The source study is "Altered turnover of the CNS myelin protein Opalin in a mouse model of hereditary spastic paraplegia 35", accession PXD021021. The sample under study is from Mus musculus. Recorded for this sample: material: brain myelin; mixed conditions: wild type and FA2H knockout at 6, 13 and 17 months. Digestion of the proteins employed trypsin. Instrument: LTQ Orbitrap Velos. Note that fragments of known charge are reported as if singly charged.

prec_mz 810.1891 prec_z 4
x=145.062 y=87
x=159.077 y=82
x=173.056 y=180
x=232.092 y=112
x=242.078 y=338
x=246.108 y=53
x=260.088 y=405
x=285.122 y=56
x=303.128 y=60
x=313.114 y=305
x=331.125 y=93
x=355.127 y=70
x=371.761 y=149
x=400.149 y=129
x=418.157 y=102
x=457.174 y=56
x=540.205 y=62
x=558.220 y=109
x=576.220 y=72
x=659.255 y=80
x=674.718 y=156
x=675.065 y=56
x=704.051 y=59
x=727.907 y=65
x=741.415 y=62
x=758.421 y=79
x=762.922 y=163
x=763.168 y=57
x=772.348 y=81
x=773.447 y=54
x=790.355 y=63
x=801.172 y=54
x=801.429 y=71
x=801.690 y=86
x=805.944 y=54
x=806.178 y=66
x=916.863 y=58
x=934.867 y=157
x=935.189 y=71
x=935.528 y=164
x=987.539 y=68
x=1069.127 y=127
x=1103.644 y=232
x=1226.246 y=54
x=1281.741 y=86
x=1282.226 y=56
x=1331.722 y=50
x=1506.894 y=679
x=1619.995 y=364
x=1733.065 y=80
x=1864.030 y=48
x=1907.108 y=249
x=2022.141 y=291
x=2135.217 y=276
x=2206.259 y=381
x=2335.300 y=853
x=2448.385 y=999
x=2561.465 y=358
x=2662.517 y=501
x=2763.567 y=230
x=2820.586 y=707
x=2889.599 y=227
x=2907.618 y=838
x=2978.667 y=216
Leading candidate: DGSASGTTLLEALDC[+71.0371]ILPPTRPTDK[+229.1629]PLR, 99%
Mods: propionamide on C15 and a TMT 6/10/11-plex tag on K25
Molecular formula: C137[13C]4H238N37[15N]O46S
Precursor error: -0.1 ppm
Share of listed intensity explained: 77%
Backbone bonds with an ion: 16 of 27
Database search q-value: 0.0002
Protein match: Elongation factor 1-alpha 1 (Eef1a1, P10126)
Order not fixed by the main ion series: D1-G2, P18-D24, K25-R28
Annotated peaks: 145.062 a2, 159.077 internal-SA, 173.056 b2, 232.092 a3, 242.078 b3-H2O, 246.108 internal-SAS, 260.088 b3, 303.128 a4, 313.114 b4-H2O, 331.125 b4, 371.761 y4++, 400.149 b5-H2O, 418.157 b5, 558.220 b7-H2O, 576.220 b7, 674.718 y15+++, 772.348 b9-H2O, 790.355 b9, 1506.894 y11, 1733.065 y13, 1907.108 y14, 2022.141 y15, 2135.217 y16, 2206.259 y17, 2335.300 y18, 2448.385 y19, 2561.465 y20, 2662.517 y21, 2763.567 y22, 2820.586 y23, 2889.599 y24-H2O, 2907.618 y24, 2978.667 y25